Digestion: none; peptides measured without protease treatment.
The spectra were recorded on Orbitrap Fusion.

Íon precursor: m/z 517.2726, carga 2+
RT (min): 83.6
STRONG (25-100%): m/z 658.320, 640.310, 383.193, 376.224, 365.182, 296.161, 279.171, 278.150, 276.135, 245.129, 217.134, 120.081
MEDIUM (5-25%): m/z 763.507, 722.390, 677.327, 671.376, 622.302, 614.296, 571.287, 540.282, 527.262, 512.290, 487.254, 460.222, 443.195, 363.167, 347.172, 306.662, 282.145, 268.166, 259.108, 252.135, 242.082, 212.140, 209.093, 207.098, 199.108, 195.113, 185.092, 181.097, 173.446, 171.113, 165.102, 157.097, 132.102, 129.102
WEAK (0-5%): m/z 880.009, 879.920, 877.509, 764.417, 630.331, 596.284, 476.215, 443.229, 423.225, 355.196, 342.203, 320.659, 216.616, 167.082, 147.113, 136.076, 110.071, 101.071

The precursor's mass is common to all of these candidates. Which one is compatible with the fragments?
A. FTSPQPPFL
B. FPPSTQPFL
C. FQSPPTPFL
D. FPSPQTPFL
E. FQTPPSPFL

(C)

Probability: 0.99
Peak labels: F immonium at 120.081 | internal-PPT-H2O at 278.150 | internal-PPT at 296.161 | b6-H2O at 640.310 | y3 at 376.224 | y2 at 279.171 | internal-SPPT at 383.193 | b6 at 658.320 | b2 at 276.135 | y1 at 132.102 | y6 at 671.376 | b4 at 460.222 | internal-PPTPF at 540.282 | b2-NH3 at 259.108 | b3 at 363.167 | internal-SPP at 282.145 | b4-NH3 at 443.195 | Q immonium at 101.071 | internal-PTPF at 443.229